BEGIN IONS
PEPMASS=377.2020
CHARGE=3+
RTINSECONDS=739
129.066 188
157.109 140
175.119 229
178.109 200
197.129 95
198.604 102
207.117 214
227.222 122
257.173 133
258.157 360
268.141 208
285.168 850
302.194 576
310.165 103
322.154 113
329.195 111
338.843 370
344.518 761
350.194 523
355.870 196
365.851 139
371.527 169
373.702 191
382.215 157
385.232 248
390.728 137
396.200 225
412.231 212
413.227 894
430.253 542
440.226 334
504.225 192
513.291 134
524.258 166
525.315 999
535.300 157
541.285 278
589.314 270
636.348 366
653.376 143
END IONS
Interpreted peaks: 157.11 is y1-H2O | 175.12 is y1 | 198.60 is b3-NH3²⁺ | 207.12 is b3²⁺ | 257.17 is a2 | 258.16 is y2-CH4SO | 268.14 is b2-NH3 | 285.17 is b2 | 322.15 is y2 | 329.20 is y3-CH4SO | 355.87 is precursor-CH4SO³⁺ | 371.53 is precursor-NH3³⁺ | 385.23 is a3 | 396.20 is b3-NH3 | 412.23 is y4-CH4SO | 413.23 is b3 | 513.29 is a4 | 524.26 is b4-NH3 | 525.32 is y5-CH4SO | 541.29 is b4 | 589.31 is y5 | 653.38 is y6-CH4SO
Interpretation: RQQQLT[Dehydrated]AM[Oxidation]R 0.80
Observed mass: 1128.584 Da

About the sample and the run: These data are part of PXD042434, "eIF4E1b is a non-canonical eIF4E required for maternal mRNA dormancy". The biological material was derived from Danio rerio. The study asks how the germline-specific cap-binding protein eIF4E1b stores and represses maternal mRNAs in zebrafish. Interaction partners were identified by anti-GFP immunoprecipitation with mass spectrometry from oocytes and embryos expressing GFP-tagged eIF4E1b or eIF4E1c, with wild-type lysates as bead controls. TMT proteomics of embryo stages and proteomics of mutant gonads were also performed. Digestion enzyme: trypsin. These are HCD spectra.